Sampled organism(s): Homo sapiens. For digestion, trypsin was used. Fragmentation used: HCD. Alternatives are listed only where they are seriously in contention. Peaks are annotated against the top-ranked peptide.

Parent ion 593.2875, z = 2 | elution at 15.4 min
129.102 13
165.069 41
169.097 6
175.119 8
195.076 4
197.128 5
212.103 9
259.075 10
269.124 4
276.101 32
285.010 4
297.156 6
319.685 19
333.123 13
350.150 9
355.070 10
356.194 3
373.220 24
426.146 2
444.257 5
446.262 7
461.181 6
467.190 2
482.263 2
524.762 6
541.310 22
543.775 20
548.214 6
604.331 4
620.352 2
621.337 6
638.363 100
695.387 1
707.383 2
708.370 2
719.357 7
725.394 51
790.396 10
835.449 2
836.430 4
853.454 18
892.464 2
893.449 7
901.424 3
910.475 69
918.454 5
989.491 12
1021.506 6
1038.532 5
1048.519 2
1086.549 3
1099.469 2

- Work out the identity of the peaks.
  175.119 is y(1); 373.220 is y(3); 444.257 is y(4); 541.310 is y(5); 638.363 is y(6); 319.685 is y(6)++; 725.394 is y(7); 853.454 is y(8); 910.475 is y(9); 1038.532 is y(10); 276.101 is b(2); 333.123 is b(3); 461.181 is b(4); 548.214 is b(5); 356.194 is y(3)-NH3; 620.352 is y(6)-H2O; 621.337 is y(6)-NH3; 707.383 is y(7)-H2O; 708.370 is y(7)-NH3; 835.449 is y(8)-H2O; 836.430 is y(8)-NH3; 892.464 is y(9)-H2O; 893.449 is y(9)-NH3; 1021.506 is y(10)-NH3; 212.103 is b(2)-CH4SO; 259.075 is b(2)-NH3; 269.124 is b(3)-CH4SO; 169.097 is int. PA

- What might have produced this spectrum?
  M(+15.99)QGQSPPAPTR (confident)

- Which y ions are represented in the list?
  y1, y3, y4, y5, y6, y7, y8, y9 and y10.

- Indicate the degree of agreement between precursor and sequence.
  The calculated m/z is 593.2877, so the error is -0.3 ppm.